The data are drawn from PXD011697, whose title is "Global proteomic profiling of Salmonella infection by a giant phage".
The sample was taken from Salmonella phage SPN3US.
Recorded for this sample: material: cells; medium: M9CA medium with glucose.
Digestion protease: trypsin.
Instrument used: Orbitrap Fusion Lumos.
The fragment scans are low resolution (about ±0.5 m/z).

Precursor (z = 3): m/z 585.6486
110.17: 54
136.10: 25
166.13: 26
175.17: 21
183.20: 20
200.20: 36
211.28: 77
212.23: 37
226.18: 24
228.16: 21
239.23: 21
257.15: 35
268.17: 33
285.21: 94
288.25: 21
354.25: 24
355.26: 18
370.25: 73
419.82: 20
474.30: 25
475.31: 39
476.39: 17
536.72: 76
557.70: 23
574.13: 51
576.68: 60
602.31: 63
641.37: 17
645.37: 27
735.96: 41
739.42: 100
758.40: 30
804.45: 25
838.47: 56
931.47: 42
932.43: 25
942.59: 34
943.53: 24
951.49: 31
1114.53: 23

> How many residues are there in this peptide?
15 amino acid residues.

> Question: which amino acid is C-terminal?
Arginine, written R.

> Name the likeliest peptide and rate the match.
* FHGSVLYLVHNEALR - 99%

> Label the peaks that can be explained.
y1 at 175.17, y2 at 288.25, y5 at 602.31, y6 at 739.42, y6(2+) at 370.25, y7 at 838.47, y7(2+) at 419.82, y8 at 951.49, y9 at 1114.53, y9(2+) at 557.70, y13(2+) at 735.96, y14(3+) at 536.72, b2 at 285.21, b6 at 641.37, a2 at 257.15, b7 or y14(2+) at 804.45, Imm-H at 110.17, Imm-Y at 136.10

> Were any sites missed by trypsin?
Zero missed sites.

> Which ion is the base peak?
Ion: y6. m/z: 739.42. Corresponds to the last 6 residues (HNEALR), charge 1+.

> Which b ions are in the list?
b2 and b6.